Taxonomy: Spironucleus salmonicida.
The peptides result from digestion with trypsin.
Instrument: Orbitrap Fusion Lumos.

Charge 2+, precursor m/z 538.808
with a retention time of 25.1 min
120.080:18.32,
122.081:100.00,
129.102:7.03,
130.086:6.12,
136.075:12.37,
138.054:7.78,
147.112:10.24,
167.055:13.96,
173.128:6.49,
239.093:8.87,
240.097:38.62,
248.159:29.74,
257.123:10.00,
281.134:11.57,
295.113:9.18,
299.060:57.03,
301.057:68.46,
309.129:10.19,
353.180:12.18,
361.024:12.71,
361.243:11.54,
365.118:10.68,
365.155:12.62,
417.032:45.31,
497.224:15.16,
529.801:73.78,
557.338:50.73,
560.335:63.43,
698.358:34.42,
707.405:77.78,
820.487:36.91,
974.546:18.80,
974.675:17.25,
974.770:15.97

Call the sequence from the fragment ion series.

The precursor at m/z 538.808 with charge 2+ has a neutral mass of 1075.601 Da.

y ions: C-terminus first, starting mass water plus a proton (19.018):
y1 147.112: +128.094 = K
y2 248.159: +101.047 = T
y3 361.243: +113.084 = L/I
y5 560.335: +199.092 = a gap that may be A + Q (this step gives no order)
y6 707.405: +147.070 = F
y7 820.487: +113.082 = L/I
Last y -> MH+ (whole peptide): 256.12 = perhaps Q + Q

These singly charged ions give only part of the sequence: <gap 256.12>LF<gap 199.092>LTK. L stands for leucine or isoleucine, which have the same mass.

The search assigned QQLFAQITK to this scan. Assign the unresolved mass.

256.12 Da is QQ, whose residues add up to 256.117.
199.092 Da is AQ, whose residues add up to 199.096.
The whole peptide comes to 1075.603 Da, against 1075.601 measured.

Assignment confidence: secure
Peaks accounted for: {"707.405": "y6", "529.801": "precursor-H2O++", "560.335": "y5", "240.097": "b2-NH3", "820.487": "y7", "698.358": "b6-H2O", "248.159": "y2", "120.080": "immonium F", "353.180": "b3-NH3", "361.243": "y3", "147.112": "y1", "257.123": "b2", "129.102": "y1-H2O", "130.086": "y1-NH3"}